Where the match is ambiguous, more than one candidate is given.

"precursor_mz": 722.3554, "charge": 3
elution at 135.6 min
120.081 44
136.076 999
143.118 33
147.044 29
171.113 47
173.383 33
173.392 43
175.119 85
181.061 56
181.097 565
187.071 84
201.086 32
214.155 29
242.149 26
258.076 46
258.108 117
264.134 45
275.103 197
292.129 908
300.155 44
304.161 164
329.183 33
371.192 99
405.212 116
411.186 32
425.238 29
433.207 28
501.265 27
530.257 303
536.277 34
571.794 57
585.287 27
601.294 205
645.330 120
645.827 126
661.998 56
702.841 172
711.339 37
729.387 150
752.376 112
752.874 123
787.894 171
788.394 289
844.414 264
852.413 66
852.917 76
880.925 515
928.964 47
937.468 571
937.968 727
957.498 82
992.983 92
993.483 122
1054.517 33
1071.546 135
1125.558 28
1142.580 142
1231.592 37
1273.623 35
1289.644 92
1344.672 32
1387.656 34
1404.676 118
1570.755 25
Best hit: YQLGEAVDFANIDKAPEER
ID confidence: confident, 99%
Next best: none close
Precursor error: +0.3 ppm; Residues whose order the peaks leave open: Y1-Q2
Fragment ions: 136.076: Y immonium, 292.129: b2, 937.968: y17²⁺ iso1, 937.468: y17²⁺, 880.925: y16²⁺, 530.257: y4, 788.394: y14²⁺ iso1, 844.414: y7, 601.294: y5, 275.103: b2-NH3, 702.841: y12²⁺, 787.894: y14²⁺, 304.161: y2, 729.387: y6, 1142.580: y10, 1071.546: y9, 645.827: y11²⁺ iso1, 752.874: y13²⁺ iso1, 993.483: y18-NH3²⁺ iso1, 645.330: y11²⁺, 1404.676: y12, 258.108: internal-GEA, 405.212: b3, 752.376: y13²⁺, 371.192: internal-LGEA, 1289.644: y11, 992.983: y18-NH3²⁺, 175.119: y1, 187.071: internal-GE, 957.498: y8, 852.917: y15²⁺ iso1, 852.413: y15²⁺, 571.794: y10²⁺, 171.113: internal-LG, 264.134: a2, 300.155: internal-LGE, 120.081: F immonium, 1387.656: y12-NH3, 536.277: y9²⁺, 1054.517: y9-NH3, 143.118: internal-LG-CO, 201.086: internal-EA, 214.155: internal-QL-CO, 1125.558: y10-NH3, 433.207: y3, 242.149: internal-QL

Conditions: Recorded for this sample: organism: human gut microbiota; material: fecal microbes (stool). Proteolytic enzyme: trypsin. The instrument in this experiment was Orbitrap Fusion; ions were fragmented by HCD.